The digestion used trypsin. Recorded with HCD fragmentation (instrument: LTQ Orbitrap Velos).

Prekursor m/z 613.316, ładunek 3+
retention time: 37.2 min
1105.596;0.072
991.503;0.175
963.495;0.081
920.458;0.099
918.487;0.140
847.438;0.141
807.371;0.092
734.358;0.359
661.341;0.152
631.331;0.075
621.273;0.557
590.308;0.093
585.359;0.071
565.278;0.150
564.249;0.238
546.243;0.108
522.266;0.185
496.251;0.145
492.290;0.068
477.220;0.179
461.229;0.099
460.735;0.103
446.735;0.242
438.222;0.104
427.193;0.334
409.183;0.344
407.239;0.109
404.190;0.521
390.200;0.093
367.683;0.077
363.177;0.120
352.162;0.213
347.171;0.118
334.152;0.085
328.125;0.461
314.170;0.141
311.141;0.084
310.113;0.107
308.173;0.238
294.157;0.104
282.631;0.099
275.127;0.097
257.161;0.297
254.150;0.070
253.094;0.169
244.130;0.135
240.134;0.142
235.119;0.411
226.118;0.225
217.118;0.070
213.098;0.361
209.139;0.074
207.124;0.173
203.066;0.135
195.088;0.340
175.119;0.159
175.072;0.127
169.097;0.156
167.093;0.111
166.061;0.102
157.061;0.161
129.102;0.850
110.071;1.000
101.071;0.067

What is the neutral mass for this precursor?
In daltons, 1836.926, from (m/z − 1.00728) × 3.

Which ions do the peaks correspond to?
y2 +HG at 213.098; y3 +D at 328.125; y4 +V at 427.193; y5 +H at 564.249; y5 2+ at 282.631; y6 +G at 621.273; y6 2+ at 311.141; y7 +I at 734.358; y7 2+ at 367.683; y8 +I at 847.438; y9 +A at 918.487; b2 +SD at 203.066; b5 +KPH at 565.278; b6 2+ +Q at 347.171; b7 +N at 807.371; b7 2+ at 404.190; b8 +L at 920.458; b8 2+ at 460.735; b9 +A at 991.503; b9 2+ at 496.251; y2-H2O at 195.088; y3-H2O at 310.113; y4-H2O at 409.183; y5-H2O at 546.243; a2 at 175.072; a9 at 963.495; internal PH-CO at 207.124; internal PH at 235.119; internal DK at 244.130; internal DH at 253.094; internal GHV at 294.157; internal IGH at 308.173; internal HVD at 352.162; internal PHQ at 363.177; internal IGHV at 407.239; internal PHQN at 477.220; internal PHQNL at 590.308; internal PHQNLA at 661.341; Imm-Q at 101.071; Imm-H at 110.071

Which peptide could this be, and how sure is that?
{"SDKPHQNLAIIGHVDHG": "high"}

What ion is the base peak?
m/z 110.071 is identified as Imm-H, representing the immonium ion of histidine.